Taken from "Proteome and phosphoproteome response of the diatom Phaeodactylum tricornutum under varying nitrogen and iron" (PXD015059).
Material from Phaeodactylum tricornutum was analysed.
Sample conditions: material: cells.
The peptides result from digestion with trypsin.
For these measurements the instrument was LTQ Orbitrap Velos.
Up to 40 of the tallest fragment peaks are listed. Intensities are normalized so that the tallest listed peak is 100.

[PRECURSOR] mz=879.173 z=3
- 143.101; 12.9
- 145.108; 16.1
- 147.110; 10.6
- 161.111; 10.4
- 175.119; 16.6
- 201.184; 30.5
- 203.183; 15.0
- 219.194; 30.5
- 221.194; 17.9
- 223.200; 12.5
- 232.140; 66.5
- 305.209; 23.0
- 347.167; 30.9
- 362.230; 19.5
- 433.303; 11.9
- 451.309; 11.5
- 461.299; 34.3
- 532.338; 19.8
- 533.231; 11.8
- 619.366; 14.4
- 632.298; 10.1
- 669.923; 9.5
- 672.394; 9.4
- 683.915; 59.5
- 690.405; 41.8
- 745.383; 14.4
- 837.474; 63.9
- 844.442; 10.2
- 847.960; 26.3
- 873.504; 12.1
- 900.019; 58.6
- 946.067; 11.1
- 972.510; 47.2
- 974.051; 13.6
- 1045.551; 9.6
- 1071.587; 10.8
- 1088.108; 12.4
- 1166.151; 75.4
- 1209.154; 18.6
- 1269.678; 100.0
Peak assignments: y1 +R 175.119, y2 +G 232.140, y3 +D 347.167, y5 +AD 533.231, y6 +V 632.298, y7 +L 745.383, y8 +V 844.442, y10 +GA 972.510, y11 +V 1071.587, y13 +PT 1269.678, y15^2 +PK(+304.21) 900.019, y19^2 1088.108, b1 +(+304.21)-G 362.230, b2 +V 461.299, b3 +A 532.338, b4 +S 619.366, b5 +A 690.405, b6 +F 837.474, b8^2 +PK(+304.21) 683.915, b14^2 946.067, b5-H2O 672.394, a2 433.303, parent-NH3^3 873.504
Likeliest peptide: (+304.21)-GVASAFPK(+304.21)PTVGAVLVADDGR, probability 99%
Modified residues: an iTRAQ 8-plex tag on the N-terminus and an iTRAQ 8-plex tag on K8 | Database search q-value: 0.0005 | Protein: CMP/dCMP-type deaminase domain-containing protein (PHATRDRAFT_46623, B7G1W7) | Observed mass: 2634.497 Da